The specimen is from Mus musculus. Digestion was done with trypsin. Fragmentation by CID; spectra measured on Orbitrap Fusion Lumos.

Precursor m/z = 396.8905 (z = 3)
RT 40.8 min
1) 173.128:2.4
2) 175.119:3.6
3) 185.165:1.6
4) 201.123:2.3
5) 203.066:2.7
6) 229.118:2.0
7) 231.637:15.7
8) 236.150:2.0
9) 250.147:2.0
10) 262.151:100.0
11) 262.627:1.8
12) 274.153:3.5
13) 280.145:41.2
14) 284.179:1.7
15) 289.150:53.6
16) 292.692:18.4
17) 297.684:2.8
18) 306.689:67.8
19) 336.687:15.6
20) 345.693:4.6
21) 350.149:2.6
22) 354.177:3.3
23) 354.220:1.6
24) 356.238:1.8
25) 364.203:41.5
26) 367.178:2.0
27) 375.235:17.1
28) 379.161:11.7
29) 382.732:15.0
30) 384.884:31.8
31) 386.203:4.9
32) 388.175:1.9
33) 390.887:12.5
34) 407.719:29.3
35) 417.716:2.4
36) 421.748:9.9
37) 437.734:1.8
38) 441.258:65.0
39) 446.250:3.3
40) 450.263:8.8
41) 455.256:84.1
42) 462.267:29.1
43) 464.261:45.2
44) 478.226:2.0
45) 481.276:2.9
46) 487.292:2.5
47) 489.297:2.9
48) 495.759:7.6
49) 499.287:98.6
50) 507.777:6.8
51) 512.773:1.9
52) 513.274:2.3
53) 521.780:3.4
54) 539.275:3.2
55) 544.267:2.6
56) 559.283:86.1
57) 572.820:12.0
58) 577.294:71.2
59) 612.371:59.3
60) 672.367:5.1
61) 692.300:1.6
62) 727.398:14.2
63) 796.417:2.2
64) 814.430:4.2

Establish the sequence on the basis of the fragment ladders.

The neutral mass is 1187.650 Da for the 3+ precursor at m/z 396.8905.

Starting from water plus a proton (19.018), the y series reads from the C-terminus:
y1 175.119: +156.101 = R
y2 262.151: +87.032 = S
y3 375.235: +113.084 = L/I
y4 462.267: +87.032 = S
y5 577.294: +115.027 = D
Remainder from the last y ion to MH+: 611.36 = an unassigned stretch

The b ions, taken from the N-terminus, build up from a proton (1.007):
b? 386.203: +385.196 = an unassigned stretch
b? 499.287: +113.084 = L/I
b? 612.371: +113.084 = L/I
b? 727.398: +115.027 = D
b? 814.430: +87.032 = S
Delta (MH+ - H2O - last b): 356.22 = an unassigned stretch

Together the steps give <gap 385.196>LLDSLSR, with each open stretch written as its mass. Any L could be I.

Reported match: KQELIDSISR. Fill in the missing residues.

Gap 385.196 -> KQE (385.196)
Peptide mass: 1187.651 Da (calculated).

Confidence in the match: confident, 99%
Annotation: {"175.119": "y1", "262.151": "y2", "375.235": "y3", "462.267": "y4", "231.637": "y4^2+", "577.294": "y5", "289.150": "y5^2+", "345.693": "y6^2+", "386.203": "b3", "499.287": "b4", "250.147": "b4^2+", "612.371": "b5", "306.689": "b5^2+", "727.398": "b6", "364.203": "b6^2+", "814.430": "b7", "407.719": "b7^2+", "464.261": "b8^2+", "507.777": "b9^2+", "559.283": "y5-H2O", "280.145": "y5-H2O^2+", "672.367": "y6-H2O", "336.687": "y6-H2O^2+", "521.780": "y9-H2O^2+", "481.276": "b4-H2O", "297.684": "b5-H2O^2+", "796.417": "b7-H2O", "455.256": "b8-H2O^2+", "390.887": "precursor-H2O^3+", "173.128": "internal SI-CO", "201.123": "internal SI", "203.066": "internal DS", "229.118": "internal ID"}